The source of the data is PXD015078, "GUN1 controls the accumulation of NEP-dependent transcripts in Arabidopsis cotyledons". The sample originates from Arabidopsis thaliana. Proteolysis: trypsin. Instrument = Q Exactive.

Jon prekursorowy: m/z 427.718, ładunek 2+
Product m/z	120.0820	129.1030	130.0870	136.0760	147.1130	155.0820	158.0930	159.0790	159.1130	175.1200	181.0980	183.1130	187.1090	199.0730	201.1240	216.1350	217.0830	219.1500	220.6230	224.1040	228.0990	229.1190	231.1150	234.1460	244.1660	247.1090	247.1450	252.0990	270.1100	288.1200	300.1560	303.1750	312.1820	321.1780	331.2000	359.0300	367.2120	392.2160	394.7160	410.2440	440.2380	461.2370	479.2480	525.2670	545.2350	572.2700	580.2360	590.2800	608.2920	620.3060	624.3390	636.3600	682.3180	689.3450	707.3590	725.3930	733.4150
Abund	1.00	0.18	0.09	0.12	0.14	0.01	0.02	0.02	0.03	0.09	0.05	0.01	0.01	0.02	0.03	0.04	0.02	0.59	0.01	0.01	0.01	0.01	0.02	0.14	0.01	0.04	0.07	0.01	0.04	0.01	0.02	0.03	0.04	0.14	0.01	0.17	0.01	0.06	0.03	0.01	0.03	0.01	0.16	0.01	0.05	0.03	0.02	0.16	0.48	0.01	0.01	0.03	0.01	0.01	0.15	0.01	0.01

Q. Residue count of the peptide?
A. Length: 8 residues.

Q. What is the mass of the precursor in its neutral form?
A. That works out to 853.421 Da: (m/z − 1.00728) × 2.

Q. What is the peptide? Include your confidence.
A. FVESASSK
Estimated confidence: 99%

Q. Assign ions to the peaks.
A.
| m/z | ion |
|---|---|
| 147.1130 | y(1) |
| 234.1460 | y(2) |
| 321.1780 | y(3) |
| 392.2160 | y(4) |
| 479.2480 | y(5) |
| 608.2920 | y(6) |
| 707.3590 | y(7) |
| 247.1450 | b(2) |
| 129.1030 | y(1)-H2O |
| 130.0870 | y(1)-NH3 |
| 216.1350 | y(2)-H2O |
| 461.2370 | y(5)-H2O |
| 590.2800 | y(6)-H2O |
| 689.3450 | y(7)-H2O |
| 219.1500 | a(2) |
| 199.0730 | ES-H2O internal |
| 201.1240 | VE-CO internal |
| 217.0830 | ES internal |
| 229.1190 | VE internal |
| 270.1100 | ESA-H2O internal |
| 288.1200 | ESA internal |
| 120.0820 | immonium F |

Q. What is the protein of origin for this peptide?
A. Signal recognition particle subunit SRP54, chloroplastic (FFC, P37107), residues 547 to 554.

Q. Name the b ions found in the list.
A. b2.

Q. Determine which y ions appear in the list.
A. y1, y2, y3, y4, y5, y6 and y7.